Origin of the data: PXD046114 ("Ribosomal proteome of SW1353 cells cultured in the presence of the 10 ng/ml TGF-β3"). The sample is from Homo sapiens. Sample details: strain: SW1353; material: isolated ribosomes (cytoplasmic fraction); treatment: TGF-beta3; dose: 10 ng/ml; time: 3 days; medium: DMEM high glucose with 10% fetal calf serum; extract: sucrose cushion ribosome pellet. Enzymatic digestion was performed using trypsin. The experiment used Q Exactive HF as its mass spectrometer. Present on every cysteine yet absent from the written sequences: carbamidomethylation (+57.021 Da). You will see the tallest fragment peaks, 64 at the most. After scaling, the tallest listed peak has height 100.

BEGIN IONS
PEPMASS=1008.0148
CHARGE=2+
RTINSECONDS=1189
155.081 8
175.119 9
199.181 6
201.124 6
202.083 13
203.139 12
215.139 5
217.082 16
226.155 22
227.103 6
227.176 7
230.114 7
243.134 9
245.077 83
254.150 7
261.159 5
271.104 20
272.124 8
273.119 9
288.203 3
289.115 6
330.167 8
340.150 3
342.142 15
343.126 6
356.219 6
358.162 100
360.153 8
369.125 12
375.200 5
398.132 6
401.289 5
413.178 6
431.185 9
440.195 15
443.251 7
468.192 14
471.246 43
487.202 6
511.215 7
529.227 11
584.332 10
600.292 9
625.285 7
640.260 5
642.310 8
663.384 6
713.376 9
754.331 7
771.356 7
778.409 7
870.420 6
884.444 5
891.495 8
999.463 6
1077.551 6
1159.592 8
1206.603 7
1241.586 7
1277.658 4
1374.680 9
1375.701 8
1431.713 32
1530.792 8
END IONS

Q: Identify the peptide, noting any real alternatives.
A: {"DELILEGNDIELVSNSAAL": "confident"}

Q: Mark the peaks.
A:
199.181 → int LI-CO
202.083 → int SN
203.139 → y2
215.139 → int EL-CO
217.082 → a2
227.176 → int LI
230.114 → int SAA
243.134 → int EL
245.077 → b2
271.104 → int SNS-H2O
273.119 → int NSA
289.115 → int SNS
330.167 → a3
340.150 → b3-H2O
356.219 → int ELI
358.162 → b3
360.153 → int SNSA
443.251 → a4
471.246 → b4
584.332 → b5
713.376 → b6
884.444 → b8
999.463 → b9
1241.586 → b11
1431.713 → y14

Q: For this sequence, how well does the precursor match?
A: The expected m/z is 1008.0126, making the error +2.2 ppm.